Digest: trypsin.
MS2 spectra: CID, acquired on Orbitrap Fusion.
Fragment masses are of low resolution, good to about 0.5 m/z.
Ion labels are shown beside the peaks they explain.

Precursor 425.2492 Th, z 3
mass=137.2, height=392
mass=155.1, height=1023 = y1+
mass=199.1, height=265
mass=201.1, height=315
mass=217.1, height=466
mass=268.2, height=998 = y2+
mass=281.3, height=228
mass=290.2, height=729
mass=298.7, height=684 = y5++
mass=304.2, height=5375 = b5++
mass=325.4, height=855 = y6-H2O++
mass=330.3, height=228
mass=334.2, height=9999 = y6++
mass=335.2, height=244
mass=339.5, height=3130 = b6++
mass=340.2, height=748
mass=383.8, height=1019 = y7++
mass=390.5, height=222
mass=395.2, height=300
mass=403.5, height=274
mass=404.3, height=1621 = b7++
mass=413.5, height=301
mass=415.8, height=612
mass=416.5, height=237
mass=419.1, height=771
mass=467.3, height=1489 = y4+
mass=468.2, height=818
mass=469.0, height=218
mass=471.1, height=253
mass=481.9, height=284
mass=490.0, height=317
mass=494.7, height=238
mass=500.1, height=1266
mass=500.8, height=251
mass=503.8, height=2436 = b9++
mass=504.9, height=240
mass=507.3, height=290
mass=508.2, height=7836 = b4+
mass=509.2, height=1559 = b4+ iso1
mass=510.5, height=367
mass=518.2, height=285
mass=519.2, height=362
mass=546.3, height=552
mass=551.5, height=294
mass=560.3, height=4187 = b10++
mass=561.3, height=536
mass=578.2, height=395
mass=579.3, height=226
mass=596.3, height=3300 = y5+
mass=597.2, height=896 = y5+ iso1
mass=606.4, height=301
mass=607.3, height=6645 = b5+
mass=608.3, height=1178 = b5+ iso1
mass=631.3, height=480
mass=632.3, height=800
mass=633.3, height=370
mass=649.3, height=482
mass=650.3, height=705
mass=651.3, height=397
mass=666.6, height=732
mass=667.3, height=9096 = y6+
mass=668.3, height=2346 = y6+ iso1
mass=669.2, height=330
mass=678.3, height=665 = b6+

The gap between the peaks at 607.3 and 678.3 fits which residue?
Here the gap is 71.0, a match for alanine (A) with its residue mass of 71.0.

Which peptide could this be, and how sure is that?
K[Label:13C(6)15N(2)]EELVAEQALK[Label:13C(6)15N(2)] (prob. 0.90); or K[Label:13C(6)15N(2)]EELVAEQAIK[Label:13C(6)15N(2)] (prob. 0.10)